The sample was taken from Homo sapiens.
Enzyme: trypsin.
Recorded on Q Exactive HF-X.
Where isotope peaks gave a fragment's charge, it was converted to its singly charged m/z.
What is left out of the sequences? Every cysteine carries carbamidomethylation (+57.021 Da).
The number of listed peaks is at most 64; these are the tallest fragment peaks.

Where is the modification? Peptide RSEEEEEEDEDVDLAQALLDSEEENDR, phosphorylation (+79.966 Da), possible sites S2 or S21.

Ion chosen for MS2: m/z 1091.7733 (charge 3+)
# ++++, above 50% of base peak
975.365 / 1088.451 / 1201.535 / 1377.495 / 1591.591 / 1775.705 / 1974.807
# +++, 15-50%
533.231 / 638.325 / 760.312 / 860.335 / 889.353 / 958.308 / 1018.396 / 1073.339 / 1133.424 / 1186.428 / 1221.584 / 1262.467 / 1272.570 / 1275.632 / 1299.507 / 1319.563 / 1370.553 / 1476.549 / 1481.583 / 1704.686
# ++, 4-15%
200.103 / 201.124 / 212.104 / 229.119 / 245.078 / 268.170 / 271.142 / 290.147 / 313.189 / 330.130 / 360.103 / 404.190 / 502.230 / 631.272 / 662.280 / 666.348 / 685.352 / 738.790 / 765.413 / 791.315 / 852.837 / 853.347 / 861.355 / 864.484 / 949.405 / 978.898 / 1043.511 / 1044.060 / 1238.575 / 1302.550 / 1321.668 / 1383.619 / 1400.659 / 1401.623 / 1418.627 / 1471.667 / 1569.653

The peptide is RSEEEEEEDEDVDLAQALLDS(ph)EEENDR, with the modification on S21. A fit to b11 at 1377.495, b13 at 1591.591 and b15 at 1775.705 is obtained with S21 and not with S2.

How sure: 0.99
Peak annotations:
200.103	AQ internal
201.124	DL-CO internal
229.119	DL internal
245.078	ED internal
271.142	AQA internal
290.147	y2
313.189	LAQ internal
330.130	DVD internal
360.103	DED internal
404.190	y3
502.230	b4
533.231	y4
631.272	b5
662.280	y5
738.790	b12 2+
760.312	b6
791.315	y6
852.837	b14 2+
860.335	y7-H3PO4
861.355	a7
889.353	b7
958.308	y7
975.365	y8-H3PO4
978.898	b17-H2O 2+
1018.396	b8
1073.339	y8
1088.451	y9-H3PO4
1133.424	b9
1186.428	y9
1201.535	y10-H3PO4
1262.467	b10
1272.570	y11-H3PO4
1299.507	y10
1370.553	y11
1377.495	b11
1471.667	y13-H3PO4
1476.549	b12
1481.583	y12-NH3
1569.653	y13
1591.591	b13
1704.686	b14
1775.705	b15
1974.807	b17